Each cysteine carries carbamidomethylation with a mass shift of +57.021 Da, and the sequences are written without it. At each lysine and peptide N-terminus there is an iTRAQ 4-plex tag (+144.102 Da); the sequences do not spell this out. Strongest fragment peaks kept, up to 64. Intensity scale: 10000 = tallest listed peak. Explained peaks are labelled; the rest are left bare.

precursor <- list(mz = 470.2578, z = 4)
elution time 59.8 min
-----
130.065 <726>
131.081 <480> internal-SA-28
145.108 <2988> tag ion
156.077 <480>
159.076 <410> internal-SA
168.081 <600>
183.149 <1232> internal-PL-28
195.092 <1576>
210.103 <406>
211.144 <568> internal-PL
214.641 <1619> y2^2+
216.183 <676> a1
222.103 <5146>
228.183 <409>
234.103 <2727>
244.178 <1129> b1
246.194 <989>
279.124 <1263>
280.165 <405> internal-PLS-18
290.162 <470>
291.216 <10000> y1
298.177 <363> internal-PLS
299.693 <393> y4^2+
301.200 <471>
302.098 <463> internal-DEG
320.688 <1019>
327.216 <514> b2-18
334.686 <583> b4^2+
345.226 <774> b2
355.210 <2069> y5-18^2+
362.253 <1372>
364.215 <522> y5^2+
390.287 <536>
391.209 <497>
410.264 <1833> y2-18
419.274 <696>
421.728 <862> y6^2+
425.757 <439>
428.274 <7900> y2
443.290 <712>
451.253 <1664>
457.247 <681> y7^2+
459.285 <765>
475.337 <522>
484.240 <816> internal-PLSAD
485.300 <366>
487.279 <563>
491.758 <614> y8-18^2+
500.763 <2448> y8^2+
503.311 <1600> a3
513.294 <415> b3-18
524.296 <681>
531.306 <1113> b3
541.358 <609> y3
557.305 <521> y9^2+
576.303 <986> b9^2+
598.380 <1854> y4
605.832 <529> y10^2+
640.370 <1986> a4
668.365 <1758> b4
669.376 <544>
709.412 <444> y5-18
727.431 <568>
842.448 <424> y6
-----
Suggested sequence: VTWHPLSADEGLHK
Certainty: 99%
Calculated monoisotopic mass: 1877.0039 Da; Mass error: -1.0 ppm; Share of listed intensity explained: 67%; Protein's organism: Homo sapiens

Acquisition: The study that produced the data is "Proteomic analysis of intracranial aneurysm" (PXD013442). Species of origin: Homo sapiens. Sample conditions: material: brain vessel tissue; groups in itraq mix: control and three intracranial aneurysm subgroups (pooled). Digestion of the proteins employed trypsin. Tandem mass spectra were obtained on LTQ Orbitrap by means of HCD fragmentation.